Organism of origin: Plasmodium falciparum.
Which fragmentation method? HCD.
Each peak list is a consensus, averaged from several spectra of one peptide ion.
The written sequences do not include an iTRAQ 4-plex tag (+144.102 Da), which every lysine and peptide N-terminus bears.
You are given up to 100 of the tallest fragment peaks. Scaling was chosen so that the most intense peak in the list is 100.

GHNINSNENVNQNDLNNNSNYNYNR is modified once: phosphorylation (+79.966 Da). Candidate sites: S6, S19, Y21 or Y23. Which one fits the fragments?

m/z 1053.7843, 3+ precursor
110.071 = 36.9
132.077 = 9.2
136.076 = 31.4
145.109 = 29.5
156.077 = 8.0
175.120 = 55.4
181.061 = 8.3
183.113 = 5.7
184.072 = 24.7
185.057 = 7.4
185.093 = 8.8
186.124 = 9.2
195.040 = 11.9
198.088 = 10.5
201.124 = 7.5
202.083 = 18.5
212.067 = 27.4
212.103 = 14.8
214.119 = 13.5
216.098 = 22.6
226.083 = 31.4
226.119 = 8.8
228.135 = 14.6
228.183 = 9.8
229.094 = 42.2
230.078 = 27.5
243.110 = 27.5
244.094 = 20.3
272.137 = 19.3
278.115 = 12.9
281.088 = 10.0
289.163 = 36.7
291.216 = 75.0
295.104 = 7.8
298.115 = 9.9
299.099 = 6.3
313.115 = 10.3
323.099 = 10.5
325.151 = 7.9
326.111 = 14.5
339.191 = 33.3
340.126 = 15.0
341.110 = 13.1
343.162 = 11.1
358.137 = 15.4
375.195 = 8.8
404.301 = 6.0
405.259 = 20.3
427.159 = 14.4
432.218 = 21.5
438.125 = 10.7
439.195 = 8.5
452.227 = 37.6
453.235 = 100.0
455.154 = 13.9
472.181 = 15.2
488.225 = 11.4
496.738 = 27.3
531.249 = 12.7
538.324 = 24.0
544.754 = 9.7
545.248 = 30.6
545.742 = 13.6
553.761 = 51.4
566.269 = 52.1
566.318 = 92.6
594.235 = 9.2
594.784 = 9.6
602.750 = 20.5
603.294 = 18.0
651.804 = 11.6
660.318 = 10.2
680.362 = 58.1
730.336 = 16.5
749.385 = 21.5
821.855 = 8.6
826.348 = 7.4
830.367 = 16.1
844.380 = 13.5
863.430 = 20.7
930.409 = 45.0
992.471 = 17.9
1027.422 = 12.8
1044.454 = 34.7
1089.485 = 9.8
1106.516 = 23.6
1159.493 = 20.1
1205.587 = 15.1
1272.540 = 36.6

Site: S6. Peptide: GHNINS[Phospho]NENVNQNDLNNNSNYNYNR. On the basis of y(7) at 930.409, y(8) at 1044.454 and y(10) at 1272.540, the site that fits is S6, not S19. It is S6, and not Y21, that fits y(7) at 930.409, y(8) at 1044.454 and y(10) at 1272.540. Placement on S6 fits y(3) at 452.227, y(4) at 566.269 and y(7) at 930.409; placement on Y23 does not.

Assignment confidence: 0.99
Peak annotations:
110.071 immonium H
136.076 immonium Y
145.109 tag ion
175.120 y(1)
184.072 internal-NS-H2O
186.124 internal-NV-CO
202.083 internal-NS
214.119 internal-NV
216.098 internal-NE-CO
226.083 internal-NE-H2O
228.135 internal-NI
229.094 internal-NN
230.078 internal-ND
243.110 internal-NQ
244.094 internal-NE
272.137 y(2)-NH3
278.115 internal-NY
289.163 y(2)
325.151 internal-ENV-H2O
339.191 b(2)
340.126 internal-NEN-H2O
343.162 internal-ENV
358.137 internal-NEN
375.195 b(6)-H3PO4^2+
432.218 b(7)-H3PO4^2+
452.227 y(3)
453.235 b(3)
472.181 internal-NQND
496.738 b(8)-H3PO4^2+
538.324 a(4)
553.761 b(9)-H3PO4^2+
566.269 y(4)
566.318 b(4)
594.235 b(9)-NH3^2+
602.750 b(9)^2+
603.294 b(10)-H3PO4^2+
660.318 b(11)-H3PO4^2+
680.362 b(5)
749.385 b(6)-H3PO4
826.348 y(6)-NH3
863.430 b(7)-H3PO4
930.409 y(7)
992.471 b(8)-H3PO4
1027.422 y(8)-NH3
1044.454 y(8)
1106.516 b(9)-H3PO4
1205.587 b(10)-H3PO4
1272.540 y(10)